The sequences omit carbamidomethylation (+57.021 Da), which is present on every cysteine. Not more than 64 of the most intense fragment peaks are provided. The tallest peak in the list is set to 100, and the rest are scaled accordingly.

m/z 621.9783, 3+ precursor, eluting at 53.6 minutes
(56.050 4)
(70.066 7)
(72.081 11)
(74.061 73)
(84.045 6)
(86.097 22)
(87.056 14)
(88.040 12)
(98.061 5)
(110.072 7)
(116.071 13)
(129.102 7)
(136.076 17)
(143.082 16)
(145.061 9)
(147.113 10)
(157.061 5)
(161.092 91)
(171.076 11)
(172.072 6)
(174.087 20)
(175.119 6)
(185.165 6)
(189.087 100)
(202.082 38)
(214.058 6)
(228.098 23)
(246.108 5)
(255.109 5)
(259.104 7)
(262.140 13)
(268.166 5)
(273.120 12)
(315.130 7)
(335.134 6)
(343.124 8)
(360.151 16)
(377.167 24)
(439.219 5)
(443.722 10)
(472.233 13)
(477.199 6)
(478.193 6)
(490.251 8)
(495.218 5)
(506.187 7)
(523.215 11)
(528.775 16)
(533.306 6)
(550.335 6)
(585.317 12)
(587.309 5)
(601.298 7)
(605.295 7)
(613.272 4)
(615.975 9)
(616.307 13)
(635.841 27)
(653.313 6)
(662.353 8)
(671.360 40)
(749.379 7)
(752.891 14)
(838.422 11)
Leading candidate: TSGNYATIIGHSETGVTR [firm]
Chemical formula: C78H126N24O29
Monoisotopic mass: 1862.9123 Da
Matched intensity: 70%
Backbone bonds with an ion: 13 of 17
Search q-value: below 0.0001
Species: Cryptococcus neoformans
Order taken from the database: T1-S2, T14-T17
Annotated peaks:
* 175.119 = y1 +R
* 533.306 = y5
* 662.353 = y6 +E
* 749.379 = y7 +S
* 443.722 = y8++ +H
* 472.233 = y9++ +G
* 528.775 = y10++ +I
* 585.317 = y11++ +I
* 635.841 = y12++ +T
* 671.360 = y13++ +A
* 752.891 = y14++ +Y
* 838.422 = y16++ +GN
* 189.087 = b2 +TS
* 246.108 = b3 +G
* 360.151 = b4 +N
* 523.215 = b5 +Y
* 171.076 = b2-H2O
* 228.098 = b3-H2O
* 343.124 = b4-NH3
* 506.187 = b5-NH3
* 74.061 = a1
* 161.092 = a2
* 495.218 = a5
* 615.975 = precursor-H2O+++
* 616.307 = precursor-NH3+++
* 145.061 = SG internal
* 172.072 = GN internal
* 259.104 = SGN internal
* 335.134 = GNY internal
* 72.081 = imm. V
* 84.045 = imm. E-H2O
* 86.097 = imm. L/I
* 87.056 = imm. N
* 110.072 = imm. H
* 136.076 = imm. Y

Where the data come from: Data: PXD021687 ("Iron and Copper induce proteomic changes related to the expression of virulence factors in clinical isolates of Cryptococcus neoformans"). Sample: Cryptococcus neoformans VNI. The study asks how combined iron and copper exposure changes the cytoplasmic proteome of two clinical isolates of Cryptococcus neoformans var. grubii VNI with high and low pathogenicity. Each isolate was grown in minimal medium with or without 50 µM iron plus 500 µM copper, in four biological replicates, and the conditions were compared by label-free quantitative proteomics. The sample: strain: clinical isolate 2807 (VNI); material: cytoplasmic protein extract of yeast cells; medium: minimal medium. The enzyme used for digestion was trypsin. Spectra from Q Exactive HF.